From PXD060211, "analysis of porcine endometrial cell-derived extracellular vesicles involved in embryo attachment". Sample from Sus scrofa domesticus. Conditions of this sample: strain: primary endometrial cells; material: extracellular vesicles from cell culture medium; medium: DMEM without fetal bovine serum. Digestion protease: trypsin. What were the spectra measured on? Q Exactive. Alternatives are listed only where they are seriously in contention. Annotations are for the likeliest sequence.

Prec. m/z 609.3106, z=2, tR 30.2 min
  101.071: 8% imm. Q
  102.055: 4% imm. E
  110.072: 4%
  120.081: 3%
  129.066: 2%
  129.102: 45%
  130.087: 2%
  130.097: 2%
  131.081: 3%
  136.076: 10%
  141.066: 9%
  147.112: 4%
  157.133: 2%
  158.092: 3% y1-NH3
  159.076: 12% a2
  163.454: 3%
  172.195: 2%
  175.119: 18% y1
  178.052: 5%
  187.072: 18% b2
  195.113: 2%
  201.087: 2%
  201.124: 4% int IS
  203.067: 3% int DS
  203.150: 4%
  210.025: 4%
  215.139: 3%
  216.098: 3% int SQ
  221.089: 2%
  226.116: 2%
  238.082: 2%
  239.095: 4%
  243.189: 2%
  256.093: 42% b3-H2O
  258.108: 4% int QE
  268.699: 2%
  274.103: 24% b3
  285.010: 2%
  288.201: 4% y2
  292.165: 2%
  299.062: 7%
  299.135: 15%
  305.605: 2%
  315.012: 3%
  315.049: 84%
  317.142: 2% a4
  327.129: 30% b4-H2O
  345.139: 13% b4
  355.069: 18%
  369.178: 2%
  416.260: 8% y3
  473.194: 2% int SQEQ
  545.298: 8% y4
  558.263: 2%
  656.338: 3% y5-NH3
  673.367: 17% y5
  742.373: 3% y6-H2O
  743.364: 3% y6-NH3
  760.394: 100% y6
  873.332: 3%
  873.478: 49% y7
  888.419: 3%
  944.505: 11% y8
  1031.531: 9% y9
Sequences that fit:
#1 ADSAISQEQLR, probability 99%
PTMs: none
Chemical formula: C49H84N16O20
Calculated monoisotopic mass: 1216.6048 Da
Mass error: +1.5 ppm
Bonds covered: 9 of 10
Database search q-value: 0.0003
Observed mass: 1216.607 Da
Stretches of unproven order: A1-D2